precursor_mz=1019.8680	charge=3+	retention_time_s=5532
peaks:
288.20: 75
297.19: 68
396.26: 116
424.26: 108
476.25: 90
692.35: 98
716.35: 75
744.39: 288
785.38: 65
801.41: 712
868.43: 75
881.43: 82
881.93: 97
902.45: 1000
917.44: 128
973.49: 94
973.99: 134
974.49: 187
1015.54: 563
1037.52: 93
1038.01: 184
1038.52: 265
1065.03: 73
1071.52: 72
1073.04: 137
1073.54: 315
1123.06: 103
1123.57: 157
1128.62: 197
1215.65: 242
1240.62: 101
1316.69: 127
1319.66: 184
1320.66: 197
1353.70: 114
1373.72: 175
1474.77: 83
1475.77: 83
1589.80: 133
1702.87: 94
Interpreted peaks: 288.20 y(2)+, 744.39 y(6)+, 801.41 y(7)+, 902.45 y(8)+, 1015.54 y(9)+, 1128.62 y(10)+, 1215.65 y(11)+, 1316.69 y(12)+, 1373.72 y(13)+, 1474.77 y(14)+, 1589.80 y(15)+, 1702.87 y(16)+, 1475.77 y(14)+ iso1
Ranking:
1) [Acetyl]-PGLTLC[Carbamidomethyl]AKGC[Carbamidomethyl]AAILDTGTSLITGPTEEIR 85%
PTMs: acetylation on the N-terminus, carbamidomethylation on C6 and carbamidomethylation on C10
Monoisotopic mass: 3056.5522 Da
Intensity explained: 53%
Source protein: Napsin-A (NAPSA, O96009)
Position in protein: 269-297
Organism: Homo sapiens
Observed mass: 3056.582 Da
Stretches of unproven order: P1-I13, P24-E27, I28-R29

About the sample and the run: Origin (species): Homo sapiens. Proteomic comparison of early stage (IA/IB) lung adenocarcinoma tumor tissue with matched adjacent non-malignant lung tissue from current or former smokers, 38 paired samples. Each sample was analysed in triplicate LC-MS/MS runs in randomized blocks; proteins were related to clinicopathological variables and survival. Recorded for this sample: material: lung tissue; clinical group: lung adenocarcinoma tumor; method: nanoLC-MS/MS, Q Exactive Plus, data-dependent, label-free. Fragmentation used: HCD.